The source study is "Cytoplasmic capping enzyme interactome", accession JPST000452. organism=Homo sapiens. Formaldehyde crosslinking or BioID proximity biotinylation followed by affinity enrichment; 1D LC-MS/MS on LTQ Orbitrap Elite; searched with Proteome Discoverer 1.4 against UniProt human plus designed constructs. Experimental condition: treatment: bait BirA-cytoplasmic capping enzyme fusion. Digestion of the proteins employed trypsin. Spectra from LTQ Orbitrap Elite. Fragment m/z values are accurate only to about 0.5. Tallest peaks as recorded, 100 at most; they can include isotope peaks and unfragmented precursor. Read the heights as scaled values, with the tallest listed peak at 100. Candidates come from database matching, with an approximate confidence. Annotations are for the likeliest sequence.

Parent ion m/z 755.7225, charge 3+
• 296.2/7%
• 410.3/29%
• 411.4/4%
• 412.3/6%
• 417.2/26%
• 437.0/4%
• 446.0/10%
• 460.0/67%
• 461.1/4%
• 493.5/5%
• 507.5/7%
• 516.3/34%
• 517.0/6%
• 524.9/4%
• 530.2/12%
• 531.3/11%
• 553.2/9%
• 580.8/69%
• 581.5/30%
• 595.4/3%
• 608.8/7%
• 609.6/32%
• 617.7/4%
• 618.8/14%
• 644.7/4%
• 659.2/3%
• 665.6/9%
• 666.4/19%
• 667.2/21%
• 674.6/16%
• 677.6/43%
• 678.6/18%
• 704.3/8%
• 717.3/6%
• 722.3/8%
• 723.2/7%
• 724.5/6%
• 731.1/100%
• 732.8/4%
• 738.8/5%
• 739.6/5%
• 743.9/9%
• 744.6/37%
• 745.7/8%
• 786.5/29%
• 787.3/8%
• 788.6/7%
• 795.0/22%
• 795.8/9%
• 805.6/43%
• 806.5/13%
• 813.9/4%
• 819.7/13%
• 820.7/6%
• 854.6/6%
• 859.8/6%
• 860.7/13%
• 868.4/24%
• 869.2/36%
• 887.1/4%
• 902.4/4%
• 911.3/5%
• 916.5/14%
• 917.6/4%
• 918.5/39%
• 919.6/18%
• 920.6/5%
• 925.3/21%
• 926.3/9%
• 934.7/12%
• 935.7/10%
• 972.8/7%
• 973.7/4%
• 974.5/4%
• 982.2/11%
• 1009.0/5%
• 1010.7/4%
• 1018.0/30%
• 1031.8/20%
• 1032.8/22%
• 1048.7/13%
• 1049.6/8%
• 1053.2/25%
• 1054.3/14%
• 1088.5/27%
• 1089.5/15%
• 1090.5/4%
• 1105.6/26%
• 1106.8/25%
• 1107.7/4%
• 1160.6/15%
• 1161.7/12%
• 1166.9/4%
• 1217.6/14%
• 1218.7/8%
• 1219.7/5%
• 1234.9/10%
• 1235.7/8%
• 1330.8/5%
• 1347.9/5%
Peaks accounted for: 417.2 [b4]; 460.0 [b8²⁺]; 516.3 [b9²⁺]; 665.6 [y11-H2O²⁺]; 674.6 [y11²⁺]; 677.6 [b6]; 678.6 [b6+i]; 731.1 [y12²⁺]; 795.0 [y13²⁺]; 805.6 [b7]; 806.5 [b7+i]; 918.5 [b8]; 919.6 [b8+i]; 925.3 [y15²⁺]; 1031.8 [b9]; 1234.9 [y10]; 1235.7 [y10+i]; 1347.9 [y11]
ID: DSTLIM[+15.9949]QLLRDNLTLWTSE, speculative, 25% / anything else, fair, 75%
Measured neutral mass: 2264.146 Da